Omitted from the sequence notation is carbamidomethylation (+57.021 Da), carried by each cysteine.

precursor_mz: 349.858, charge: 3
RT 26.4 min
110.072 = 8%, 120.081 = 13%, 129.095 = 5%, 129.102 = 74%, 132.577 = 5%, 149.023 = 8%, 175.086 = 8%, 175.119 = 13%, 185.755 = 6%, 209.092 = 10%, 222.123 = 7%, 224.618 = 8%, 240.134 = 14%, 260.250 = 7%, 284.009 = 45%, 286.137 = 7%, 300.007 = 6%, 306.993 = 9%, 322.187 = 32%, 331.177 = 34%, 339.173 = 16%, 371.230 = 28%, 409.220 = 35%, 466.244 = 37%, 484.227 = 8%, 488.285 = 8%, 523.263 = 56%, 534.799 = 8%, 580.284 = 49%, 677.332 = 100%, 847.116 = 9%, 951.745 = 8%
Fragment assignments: 175.119 = y1 +R; 322.187 = y2 +F; 409.220 = y3 +S; 466.244 = y4 +G; 523.263 = y5 +G; 580.284 = y6 +G; 677.332 = y7 +P; 339.173 = y7^2; 371.230 = b3 +LKE; 224.618 = y4-H2O^2; 120.081 = F immonium
Best match: LKEPGGGSFR
Certainty: very strong
Modified residues: none
Calculated mass: 1046.5509 Da
Backbone bonds with an ion: 7 of 9
Stretches of unproven order: L1-E3

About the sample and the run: Organism(s): Homo sapiens. Enzymatic digestion was performed using trypsin. The method of fragmentation was HCD.